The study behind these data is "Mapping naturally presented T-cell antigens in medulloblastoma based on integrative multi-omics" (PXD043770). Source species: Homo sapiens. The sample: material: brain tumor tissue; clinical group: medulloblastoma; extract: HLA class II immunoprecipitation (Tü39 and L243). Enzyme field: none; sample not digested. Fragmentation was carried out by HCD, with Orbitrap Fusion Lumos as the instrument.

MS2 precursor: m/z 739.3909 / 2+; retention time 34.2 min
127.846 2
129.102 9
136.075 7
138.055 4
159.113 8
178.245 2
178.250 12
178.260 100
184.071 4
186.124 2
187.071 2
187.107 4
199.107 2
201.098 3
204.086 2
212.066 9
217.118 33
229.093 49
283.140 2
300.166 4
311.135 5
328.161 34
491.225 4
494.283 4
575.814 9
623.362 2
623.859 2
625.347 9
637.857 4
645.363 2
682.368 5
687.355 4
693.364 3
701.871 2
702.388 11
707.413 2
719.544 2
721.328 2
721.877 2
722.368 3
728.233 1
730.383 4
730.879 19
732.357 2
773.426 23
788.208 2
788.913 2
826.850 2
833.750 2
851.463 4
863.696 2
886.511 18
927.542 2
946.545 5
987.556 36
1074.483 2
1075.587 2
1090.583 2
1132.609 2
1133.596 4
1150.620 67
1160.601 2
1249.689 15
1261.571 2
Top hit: NNVYTIAKRNVEG
Confidence: high
Formula: C63H104N20O21 | Calculated mass: 1476.7685 Da | Share of listed intensity explained: 59% | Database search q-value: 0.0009 | From protein: AP-2 complex subunit beta (AP2B1, P63010) | Species: Homo sapiens | Neutral mass: 1476.767 Da | Residues whose order the peaks leave open: K8-E12
Ion assignments:
mz,ion
136.075,imm Y
187.071,y2-H2O
201.098,a2
212.066,b2-NH3
229.093,b2
300.166,a3
311.135,b3-NH3
328.161,b3
491.225,b4
494.283,y9++
575.814,y10++
625.347,y11++
682.368,y12++
693.364,b12-NH3++
701.871,b12++
702.388,y6
730.383,prec-H2O++
730.879,prec-NH3++
773.426,y7
886.511,y8
987.556,y9
1132.609,y10-H2O
1133.596,y10-NH3
1150.620,y10
1249.689,y11